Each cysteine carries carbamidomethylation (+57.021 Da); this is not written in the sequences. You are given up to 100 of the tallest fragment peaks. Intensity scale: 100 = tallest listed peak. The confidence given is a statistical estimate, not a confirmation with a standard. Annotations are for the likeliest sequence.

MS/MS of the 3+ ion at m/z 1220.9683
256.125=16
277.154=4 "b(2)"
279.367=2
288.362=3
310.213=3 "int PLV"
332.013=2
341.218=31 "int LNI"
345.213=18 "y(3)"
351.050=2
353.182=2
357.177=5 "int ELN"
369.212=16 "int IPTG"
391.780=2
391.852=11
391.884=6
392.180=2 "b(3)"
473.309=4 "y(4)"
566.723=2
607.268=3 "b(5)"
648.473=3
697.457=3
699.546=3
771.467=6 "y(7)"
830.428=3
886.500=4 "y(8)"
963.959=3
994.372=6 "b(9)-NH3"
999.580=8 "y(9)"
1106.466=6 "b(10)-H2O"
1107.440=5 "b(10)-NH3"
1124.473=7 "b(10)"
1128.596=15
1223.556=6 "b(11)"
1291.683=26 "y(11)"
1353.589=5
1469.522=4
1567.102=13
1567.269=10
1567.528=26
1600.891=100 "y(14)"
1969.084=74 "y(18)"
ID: YLDNTSDSDIVELNIPTGIPLVYELDANLKPTK - 90%
Calculated monoisotopic mass: 3659.8822 Da | Error: +0.2 ppm | Cleavages seen: 13 of 32 | Protein match: 2,3-bisphosphoglycerate-dependent phosphoglycerate mutase (Smp_096760, G4VJD5) | Position in protein: 194-226 | Species: Schistosoma mansoni | Stretches of unproven order: Y1-L2, N4-T5, S6-I10, E12-I15, P16-I19, P20-V22, Y23-E24, A27-L29, P31-K33

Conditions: The sample is from Schistosoma mansoni. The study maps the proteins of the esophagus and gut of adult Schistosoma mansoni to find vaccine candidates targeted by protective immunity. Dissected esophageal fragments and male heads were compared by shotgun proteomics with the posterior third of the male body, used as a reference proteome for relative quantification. Experimental condition: material: esophageal fragment; time: adult, 45 days after mouse infection. Proteolysis was carried out with trypsin.